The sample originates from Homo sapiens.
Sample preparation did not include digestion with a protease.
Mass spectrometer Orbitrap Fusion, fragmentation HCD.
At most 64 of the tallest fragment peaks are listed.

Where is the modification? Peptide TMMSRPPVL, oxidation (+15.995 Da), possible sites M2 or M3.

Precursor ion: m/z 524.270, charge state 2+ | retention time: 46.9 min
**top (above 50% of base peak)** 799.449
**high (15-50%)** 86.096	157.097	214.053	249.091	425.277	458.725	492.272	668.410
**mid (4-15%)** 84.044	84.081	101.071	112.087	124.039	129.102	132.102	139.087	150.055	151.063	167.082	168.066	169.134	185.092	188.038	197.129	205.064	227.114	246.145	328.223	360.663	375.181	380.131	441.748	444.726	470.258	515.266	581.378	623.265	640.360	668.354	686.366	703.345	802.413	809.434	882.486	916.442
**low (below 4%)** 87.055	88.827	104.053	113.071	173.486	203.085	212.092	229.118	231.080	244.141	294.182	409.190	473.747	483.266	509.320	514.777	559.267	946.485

M2 accounts for b2+ at 249.091 and y7+ at 799.449, which M3 cannot do. The site is M2, that is, TM[Oxidation]MSRPPVL.

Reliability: secure, 99%
Peak identities: 799.45: y7+, 668.41: y6+, 249.09: b2+, 425.28: y4+, 458.73: b8++, 86.10: immonium L/I, 492.27: p-CH4SO++, 623.27: b5+, 375.18: int. MSR, 185.09: b2-CH4SO+, 132.10: y1+, 515.27: p-H2O++, 581.38: y5+, 360.66: b6++, 328.22: y3+, 916.44: b8+, 169.13: int. PV-CO, 197.13: int. PV, 882.49: y8-CH4SO+, 380.13: b3+, 441.75: y8-CH4SO++, 112.09: immonium R-NH3, 231.08: b2-H2O+, 409.19: b7++, 946.49: y8+, 473.75: y8++, 559.27: b5-CH4SO+, 104.05: immonium M, 294.18: int. PPV, 244.14: int. SR